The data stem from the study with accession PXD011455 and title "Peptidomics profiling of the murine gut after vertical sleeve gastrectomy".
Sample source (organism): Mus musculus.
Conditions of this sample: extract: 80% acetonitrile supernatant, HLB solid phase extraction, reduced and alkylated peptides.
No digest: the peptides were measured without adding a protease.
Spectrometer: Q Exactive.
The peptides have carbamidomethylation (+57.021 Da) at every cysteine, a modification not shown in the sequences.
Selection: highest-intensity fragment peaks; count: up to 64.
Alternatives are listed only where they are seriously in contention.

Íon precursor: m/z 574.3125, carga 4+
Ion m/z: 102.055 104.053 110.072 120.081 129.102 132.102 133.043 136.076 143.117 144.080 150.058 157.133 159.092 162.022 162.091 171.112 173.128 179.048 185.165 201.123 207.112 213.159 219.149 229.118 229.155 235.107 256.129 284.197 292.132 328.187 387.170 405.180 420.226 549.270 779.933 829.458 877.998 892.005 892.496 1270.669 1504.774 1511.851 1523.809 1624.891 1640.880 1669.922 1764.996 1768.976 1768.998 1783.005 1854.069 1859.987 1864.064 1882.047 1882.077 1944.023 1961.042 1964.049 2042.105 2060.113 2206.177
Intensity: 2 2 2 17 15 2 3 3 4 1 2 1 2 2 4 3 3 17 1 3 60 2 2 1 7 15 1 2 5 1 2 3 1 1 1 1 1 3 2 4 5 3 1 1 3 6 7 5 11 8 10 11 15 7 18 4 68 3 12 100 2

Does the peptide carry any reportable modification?
No reportable modification.

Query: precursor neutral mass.
By the relation M = (m/z − 1.00728) × 4, M is 2293.221 Da.

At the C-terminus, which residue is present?
C (cysteine).

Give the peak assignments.
179.048  y1
292.132  y2
420.226  y3
549.270  y4
779.933  y12(2+)
1859.987  y15
1961.042  y16
2060.113  y17
235.107  b2
1504.774  b13
1944.023  y16-NH3
2042.105  y17-H2O
207.112  a2
173.128  internal VT-CO
185.165  internal IV-CO
201.123  internal VT
213.159  internal IV
229.118  internal DI
102.055  imm. E
120.081  imm. F
133.043  imm. C(cam)

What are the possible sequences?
{"SFVTTAEREIVRDIKEKLC": "99%"}

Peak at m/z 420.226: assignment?
The peak at m/z 420.226 is assigned to y3, which represents the last 3 residues (KLC), charge 1+.